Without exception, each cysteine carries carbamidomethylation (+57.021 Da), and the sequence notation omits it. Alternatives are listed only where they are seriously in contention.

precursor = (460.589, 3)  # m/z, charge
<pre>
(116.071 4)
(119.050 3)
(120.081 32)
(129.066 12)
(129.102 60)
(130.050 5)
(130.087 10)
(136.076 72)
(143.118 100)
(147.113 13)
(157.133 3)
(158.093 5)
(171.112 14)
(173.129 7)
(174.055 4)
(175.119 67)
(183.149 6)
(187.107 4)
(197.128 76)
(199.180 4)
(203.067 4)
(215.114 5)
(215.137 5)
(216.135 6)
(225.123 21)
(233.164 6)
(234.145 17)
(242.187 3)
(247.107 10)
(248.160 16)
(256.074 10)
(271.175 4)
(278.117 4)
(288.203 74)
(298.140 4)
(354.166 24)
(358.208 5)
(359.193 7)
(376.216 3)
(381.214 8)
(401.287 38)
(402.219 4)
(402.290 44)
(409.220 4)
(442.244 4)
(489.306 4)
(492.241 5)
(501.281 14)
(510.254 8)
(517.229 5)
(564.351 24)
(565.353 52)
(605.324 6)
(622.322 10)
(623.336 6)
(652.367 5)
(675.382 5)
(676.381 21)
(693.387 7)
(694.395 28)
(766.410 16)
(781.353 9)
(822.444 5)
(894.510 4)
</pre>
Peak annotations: y1 +K = 147.113; y2 +T = 248.160; y3 +Q = 376.216; y4 +L = 489.306; y5 +Y = 652.367; y6 +N = 766.410; y7 +K = 894.510; y10 2+ +DSL = 605.324; b2 +GI = 171.112; y1-H2O = 129.102; y1-NH3 = 130.087; y2-NH3 2+ = 116.071; y3-H2O = 358.208; y3-NH3 = 359.193; a2 = 143.118; imm Y = 136.076
Sequence: GIDSLKNYLQTK - very strong
Mods: none
Monoisotopic mass: 1378.7456 Da
Intensity explained: 32%
Backbone bonds with an ion: 8 of 11
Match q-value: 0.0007

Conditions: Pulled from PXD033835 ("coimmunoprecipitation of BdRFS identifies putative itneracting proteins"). Organism(s): Brachypodium distachyon. The sample: material: leaf; health: healthy; extract: co-immunoprecipitation eluate, in-gel trypsin digest. Proteins were cut into peptides with trypsin. The peptides were measured on Q Exactive HF. Fragment m/z values are singly charged equivalents where a charge could be assigned, and as recorded otherwise.